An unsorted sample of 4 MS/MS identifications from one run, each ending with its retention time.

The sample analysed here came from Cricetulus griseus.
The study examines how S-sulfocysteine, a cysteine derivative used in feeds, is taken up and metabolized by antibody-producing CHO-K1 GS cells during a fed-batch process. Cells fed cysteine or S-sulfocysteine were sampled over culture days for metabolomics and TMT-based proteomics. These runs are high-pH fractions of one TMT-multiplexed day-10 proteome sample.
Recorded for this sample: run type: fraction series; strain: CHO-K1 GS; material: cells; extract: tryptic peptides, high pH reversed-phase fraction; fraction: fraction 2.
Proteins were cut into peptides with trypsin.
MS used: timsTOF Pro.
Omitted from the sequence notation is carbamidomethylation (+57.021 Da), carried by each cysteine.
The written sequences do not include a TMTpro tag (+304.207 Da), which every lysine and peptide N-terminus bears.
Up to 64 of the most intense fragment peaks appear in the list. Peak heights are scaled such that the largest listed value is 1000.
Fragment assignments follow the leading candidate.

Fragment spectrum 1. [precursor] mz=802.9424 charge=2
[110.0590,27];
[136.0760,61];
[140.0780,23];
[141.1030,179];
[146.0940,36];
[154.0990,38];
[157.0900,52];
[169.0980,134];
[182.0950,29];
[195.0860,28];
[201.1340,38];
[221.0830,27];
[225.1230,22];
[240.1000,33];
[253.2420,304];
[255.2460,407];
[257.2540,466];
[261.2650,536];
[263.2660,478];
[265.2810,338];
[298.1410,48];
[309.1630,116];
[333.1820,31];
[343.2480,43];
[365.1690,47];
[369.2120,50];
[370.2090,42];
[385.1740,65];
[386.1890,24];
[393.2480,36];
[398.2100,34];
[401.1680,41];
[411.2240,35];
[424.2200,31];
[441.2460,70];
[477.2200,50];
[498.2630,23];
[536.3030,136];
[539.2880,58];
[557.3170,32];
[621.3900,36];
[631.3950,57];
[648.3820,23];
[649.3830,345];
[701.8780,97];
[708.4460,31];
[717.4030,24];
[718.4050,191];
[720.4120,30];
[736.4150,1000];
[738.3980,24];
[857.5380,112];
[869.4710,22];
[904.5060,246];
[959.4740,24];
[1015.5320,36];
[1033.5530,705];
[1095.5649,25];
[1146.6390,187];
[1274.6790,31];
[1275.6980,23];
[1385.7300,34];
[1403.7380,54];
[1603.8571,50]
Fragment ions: 869.47 (y8) | 536.30 (b3) | 649.38 (b4) | 736.42 (b5) | 904.51 (b7) | 1033.55 (b8) | 1146.64 (b9) | 1274.68 (b10) | 441.25 (y4-H2O) | 718.41 (b5-H2O) | 1015.53 (b8-H2O) | 1385.73 (b11-NH3) | 621.39 (a4) | 298.14 (internal PAE) | 369.21 (internal ISPA) | 370.21 (internal LQQ) | 385.17 (internal SPAE) | 411.22 (internal PAEL)
Putative peptide: SGSISPAELQQAL [very high, 99%]
Recorded at 128.9 min

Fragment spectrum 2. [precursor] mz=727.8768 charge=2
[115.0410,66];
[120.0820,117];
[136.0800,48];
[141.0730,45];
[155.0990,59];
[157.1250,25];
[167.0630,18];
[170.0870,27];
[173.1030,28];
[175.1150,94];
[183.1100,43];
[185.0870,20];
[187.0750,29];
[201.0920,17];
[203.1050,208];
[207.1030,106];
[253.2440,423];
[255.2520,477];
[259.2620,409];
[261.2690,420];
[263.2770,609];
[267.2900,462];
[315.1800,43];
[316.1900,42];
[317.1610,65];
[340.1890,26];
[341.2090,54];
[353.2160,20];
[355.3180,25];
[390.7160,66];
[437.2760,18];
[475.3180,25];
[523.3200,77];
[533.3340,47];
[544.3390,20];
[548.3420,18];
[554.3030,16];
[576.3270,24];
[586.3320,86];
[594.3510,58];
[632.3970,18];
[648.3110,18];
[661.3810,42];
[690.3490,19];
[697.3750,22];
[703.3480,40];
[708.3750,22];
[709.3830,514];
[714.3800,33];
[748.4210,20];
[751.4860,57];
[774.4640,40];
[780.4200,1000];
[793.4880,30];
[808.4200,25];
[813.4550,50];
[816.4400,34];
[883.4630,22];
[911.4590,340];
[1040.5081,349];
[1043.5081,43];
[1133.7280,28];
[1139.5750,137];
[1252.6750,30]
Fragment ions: 203.11 (y2) | 316.19 (y3) | 523.32 (b2) | 594.35 (b3) | 709.38 (b4) | 780.42 (b5) | 911.46 (b6) | 1040.51 (b7) | 1139.58 (b8) | 1252.68 (b9) | 883.46 (a6) | 120.08 (immonium F)
Putative peptide: AFADAMEVIPS [very high, 99%]
Recorded at 148.1 min

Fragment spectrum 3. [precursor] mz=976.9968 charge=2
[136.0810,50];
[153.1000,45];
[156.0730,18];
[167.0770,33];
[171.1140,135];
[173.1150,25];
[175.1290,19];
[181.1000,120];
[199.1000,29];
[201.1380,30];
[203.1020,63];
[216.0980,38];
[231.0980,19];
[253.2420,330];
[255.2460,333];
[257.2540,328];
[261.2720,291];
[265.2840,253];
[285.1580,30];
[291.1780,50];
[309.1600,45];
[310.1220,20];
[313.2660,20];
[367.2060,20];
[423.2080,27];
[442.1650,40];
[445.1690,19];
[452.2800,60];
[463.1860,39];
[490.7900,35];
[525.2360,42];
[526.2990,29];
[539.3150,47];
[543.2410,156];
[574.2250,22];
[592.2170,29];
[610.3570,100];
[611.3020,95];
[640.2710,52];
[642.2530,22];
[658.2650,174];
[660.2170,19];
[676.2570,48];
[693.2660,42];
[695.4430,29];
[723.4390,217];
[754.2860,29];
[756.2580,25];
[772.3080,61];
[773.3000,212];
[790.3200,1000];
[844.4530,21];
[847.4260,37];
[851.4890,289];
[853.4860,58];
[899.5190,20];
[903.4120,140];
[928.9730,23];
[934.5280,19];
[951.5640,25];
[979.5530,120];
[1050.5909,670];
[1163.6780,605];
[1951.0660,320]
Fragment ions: 463.19 (y4) | 592.22 (y5) | 693.27 (y6) | 790.32 (y7) | 903.41 (y8) | 452.28 (b1) | 539.32 (b2) | 610.36 (b3) | 723.44 (b4) | 851.49 (b5) | 979.55 (b6) | 1050.59 (b7) | 1163.68 (b8) | 445.17 (y4-H2O) | 772.31 (y7-H2O) | 773.30 (y7-NH3) | 695.44 (a4) | 951.56 (a6) | 203.10 (internal TE-CO) | 216.10 (internal NT) | 231.10 (internal TE) | 543.24 (internal PTENT) | 658.27 (internal PTENTD)
Putative peptide: FSALQQALPTENTDN [very high, 99%]
Recorded at 131.3 min

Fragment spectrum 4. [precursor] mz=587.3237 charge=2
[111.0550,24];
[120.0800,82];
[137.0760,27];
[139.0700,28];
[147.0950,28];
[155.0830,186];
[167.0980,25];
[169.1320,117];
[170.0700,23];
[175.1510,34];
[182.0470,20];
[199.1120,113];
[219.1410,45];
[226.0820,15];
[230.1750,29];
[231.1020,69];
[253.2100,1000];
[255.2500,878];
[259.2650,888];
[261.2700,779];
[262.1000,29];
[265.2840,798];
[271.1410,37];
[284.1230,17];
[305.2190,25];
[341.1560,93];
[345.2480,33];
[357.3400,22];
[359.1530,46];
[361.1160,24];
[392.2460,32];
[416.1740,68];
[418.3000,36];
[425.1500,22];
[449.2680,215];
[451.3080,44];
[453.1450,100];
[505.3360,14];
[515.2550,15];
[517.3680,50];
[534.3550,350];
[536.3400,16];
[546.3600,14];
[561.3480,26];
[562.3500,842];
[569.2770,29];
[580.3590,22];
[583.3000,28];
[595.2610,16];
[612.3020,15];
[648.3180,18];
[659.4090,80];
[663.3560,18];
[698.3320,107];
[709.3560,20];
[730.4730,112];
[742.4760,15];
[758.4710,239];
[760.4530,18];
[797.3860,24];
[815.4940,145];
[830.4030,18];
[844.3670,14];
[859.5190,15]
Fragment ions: 262.10 (y2) | 359.15 (y3) | 416.17 (y4) | 515.26 (y5) | 612.30 (y6) | 392.25 (b1) | 449.27 (b2) | 562.35 (b3) | 659.41 (b4) | 758.47 (b5) | 815.49 (b6) | 595.26 (y6-NH3) | 534.36 (a3) | 730.47 (a5) | 284.12 (internal GPE)
Putative peptide: SGLPVGPEN [very high, 99%]
Recorded at 86.7 min